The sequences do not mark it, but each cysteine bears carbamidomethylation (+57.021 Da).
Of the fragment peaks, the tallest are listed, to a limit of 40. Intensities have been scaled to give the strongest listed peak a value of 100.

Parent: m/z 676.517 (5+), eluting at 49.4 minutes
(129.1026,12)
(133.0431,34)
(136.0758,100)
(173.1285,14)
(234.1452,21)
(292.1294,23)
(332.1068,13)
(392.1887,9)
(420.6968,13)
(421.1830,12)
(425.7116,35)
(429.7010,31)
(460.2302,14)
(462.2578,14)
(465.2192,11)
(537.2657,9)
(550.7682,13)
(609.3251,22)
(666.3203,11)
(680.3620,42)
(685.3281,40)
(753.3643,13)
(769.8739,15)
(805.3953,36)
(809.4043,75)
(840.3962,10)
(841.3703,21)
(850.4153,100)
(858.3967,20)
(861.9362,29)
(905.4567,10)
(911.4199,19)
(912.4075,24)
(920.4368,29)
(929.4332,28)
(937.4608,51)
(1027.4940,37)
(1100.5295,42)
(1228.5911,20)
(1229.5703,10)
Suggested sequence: KTEKPDQDRDPIDALSEDLDSCPSTTETSK
Est. probability: 90%
Other possibilities: -
Modifications: only the fixed ones
Elemental formula: C137H224N38O59S
Cleavages seen: 8 of 29
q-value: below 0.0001
Protein: Calpastatin (Cast, P51125)
Position in protein: 715-744
Taxon: Mus musculus
Peak identities:
y2 234.1452
y7 753.3643
y8 850.4153
y8^2 425.7116
b13^2 769.8739
b14^2 805.3953
b14^3 537.2657
b15^2 861.9362
b16^2 905.4567
b18^2 1027.4940
b18^3 685.3281
y1-H2O 129.1026
internal-SED 332.1068
immonium C(cam) 133.0431

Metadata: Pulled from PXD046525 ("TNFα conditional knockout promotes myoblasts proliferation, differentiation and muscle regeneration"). Sampled organism(s): Mus musculus. Sample details: material: primary myoblasts; genotype: floxed control (Tnf flox); time: 2 days differentiation; extract: cytoplasmic protein fraction. The protein sample was treated with trypsin for digestion. Instrument: Orbitrap Exploris 480, HCD.